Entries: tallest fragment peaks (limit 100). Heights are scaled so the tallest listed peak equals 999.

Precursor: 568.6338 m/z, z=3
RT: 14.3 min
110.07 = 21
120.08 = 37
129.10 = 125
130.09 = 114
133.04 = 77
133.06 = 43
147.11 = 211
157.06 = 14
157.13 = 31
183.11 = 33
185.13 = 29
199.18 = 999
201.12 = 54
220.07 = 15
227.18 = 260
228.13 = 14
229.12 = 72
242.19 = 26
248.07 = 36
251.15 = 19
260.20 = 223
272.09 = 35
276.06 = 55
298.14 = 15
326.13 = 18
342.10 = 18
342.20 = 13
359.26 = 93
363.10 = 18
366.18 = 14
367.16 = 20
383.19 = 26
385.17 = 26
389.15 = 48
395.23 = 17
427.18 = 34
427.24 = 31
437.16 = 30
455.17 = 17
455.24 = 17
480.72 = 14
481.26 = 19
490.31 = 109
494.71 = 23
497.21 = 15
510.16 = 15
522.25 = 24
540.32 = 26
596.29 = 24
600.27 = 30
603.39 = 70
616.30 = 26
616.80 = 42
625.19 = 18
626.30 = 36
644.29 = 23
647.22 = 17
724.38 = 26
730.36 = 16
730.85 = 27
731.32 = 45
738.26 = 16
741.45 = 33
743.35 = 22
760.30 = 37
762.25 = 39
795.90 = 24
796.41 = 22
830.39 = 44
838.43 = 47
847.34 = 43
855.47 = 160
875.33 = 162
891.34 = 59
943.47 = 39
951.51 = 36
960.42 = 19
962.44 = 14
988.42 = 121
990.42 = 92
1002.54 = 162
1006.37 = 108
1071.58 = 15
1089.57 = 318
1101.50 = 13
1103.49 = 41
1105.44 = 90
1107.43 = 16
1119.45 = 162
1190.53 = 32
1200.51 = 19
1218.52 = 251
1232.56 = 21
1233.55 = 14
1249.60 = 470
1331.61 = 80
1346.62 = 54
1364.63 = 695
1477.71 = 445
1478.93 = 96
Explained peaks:
  147.11 y1 +K
  260.20 y2 +L
  359.26 y3 +V
  490.31 y4 +M
  603.39 y5 +L
  855.47 y7 +DH
  1002.54 y8 +F
  1089.57 y9 +S
  1249.60 y10 +C(+57.02)
  1364.63 y11 +D
  1477.71 y12 +I
  795.90 y13++ +I
  227.18 b2 +LI
  1101.50 b9
  129.10 y1-H2O
  130.09 y1-NH3
  242.19 y2-H2O
  616.30 y10-H2O++
  616.80 y10-NH3++
  1346.62 y11-H2O
  730.36 y12-H2O++
  730.85 y12-NH3++
  199.18 a2
  201.12 ID-CO internal
  220.07 C(+57.02)S-CO internal
  229.12 ID internal
  248.07 C(+57.02)S internal
  251.15 HL internal
  276.06 DC(+57.02) internal
  342.20 IID internal
  363.10 DC(+57.02)S internal
  366.18 DHL internal
  389.15 IDC(+57.02) internal
  481.26 HLMV internal
  510.16 DC(+57.02)SF internal
  110.07 imm H
  120.08 imm F
  133.04 imm C(cam)
Putative peptide: LIIDC(+57.02)SFDHLMVLK
Confidence: confident, 99%
Chemical formula: C77H126N18O21S2; Bonds covered: 12 of 13; Residues the ladder does not order: D8-H9

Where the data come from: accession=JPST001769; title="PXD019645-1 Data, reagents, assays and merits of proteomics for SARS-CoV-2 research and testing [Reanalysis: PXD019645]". For digestion, trypsin was used. Instrument: Orbitrap Fusion Lumos.